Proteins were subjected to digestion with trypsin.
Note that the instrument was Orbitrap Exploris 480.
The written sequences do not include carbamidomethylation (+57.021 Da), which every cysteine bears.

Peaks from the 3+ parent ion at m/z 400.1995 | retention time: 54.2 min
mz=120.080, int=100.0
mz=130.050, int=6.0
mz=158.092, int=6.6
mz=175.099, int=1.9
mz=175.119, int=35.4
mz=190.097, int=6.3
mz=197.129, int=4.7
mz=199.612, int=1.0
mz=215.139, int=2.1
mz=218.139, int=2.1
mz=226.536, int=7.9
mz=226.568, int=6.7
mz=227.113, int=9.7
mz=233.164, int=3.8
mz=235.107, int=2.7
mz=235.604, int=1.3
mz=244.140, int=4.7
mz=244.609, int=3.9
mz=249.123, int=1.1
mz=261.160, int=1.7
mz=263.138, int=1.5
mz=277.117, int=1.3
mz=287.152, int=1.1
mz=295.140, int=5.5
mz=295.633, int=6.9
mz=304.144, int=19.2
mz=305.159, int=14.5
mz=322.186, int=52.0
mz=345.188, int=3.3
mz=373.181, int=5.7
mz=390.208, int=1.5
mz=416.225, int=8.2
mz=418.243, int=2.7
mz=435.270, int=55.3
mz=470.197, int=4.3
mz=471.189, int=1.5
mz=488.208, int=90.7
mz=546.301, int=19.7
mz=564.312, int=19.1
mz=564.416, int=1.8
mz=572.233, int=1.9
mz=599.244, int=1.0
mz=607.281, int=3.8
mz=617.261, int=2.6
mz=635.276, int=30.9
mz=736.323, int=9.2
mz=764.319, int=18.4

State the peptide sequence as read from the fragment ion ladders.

The neutral mass calculated from the precursor m/z 400.1995 and charge 3+ is 1197.577 Da.

Reading from the C-terminal end, the y series starts at water plus a proton (19.018):
y1 175.119: +156.101 = R
y2 322.186: +147.067 = F
y3 435.270: +113.084 = L/I
y4 564.312: +129.042 = E
MH+ minus the last y ion: 634.27 = a gap, not read here

b series, N-terminal residue first, counted from a proton (1.007):
b2 244.140: +243.133 = a gap that fits D + K, or R + S (order open)
b3 373.181: +129.041 = E
b4 488.208: +115.027 = D
b5 635.276: +147.068 = F
b6 764.319: +129.043 = E
The gap from the last b ion to the whole peptide (MH+, less water) is 416.25, which corresponds to a gap, not read here

Sequence with mass gaps: (243.133 Da)EDFELFR. I and L are not distinguished.

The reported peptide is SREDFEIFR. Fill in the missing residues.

SR accounts for the 243.133 gap (calc. 243.133).
The whole peptide comes to 1197.578 Da, against 1197.577 measured.

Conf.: secure
Peak assignments:
- 120.080: F immonium
- 158.092: y1-NH3
- 175.119: y1
- 218.139: y3++
- 227.113: b2-NH3
- 233.164: internal IF-CO
- 235.604: b4-H2O++
- 244.140: b2
- 244.609: b4++
- 249.123: internal FE-CO
- 261.160: internal IF
- 277.117: internal FE
- 305.159: y2-NH3
- 322.186: y2
- 345.188: a3
- 373.181: b3
- 418.243: y3-NH3
- 435.270: y3
- 470.197: b4-H2O
- 488.208: b4
- 546.301: y4-H2O
- 564.312: y4
- 607.281: a5
- 617.261: b5-H2O
- 635.276: b5
- 736.323: a6
- 764.319: b6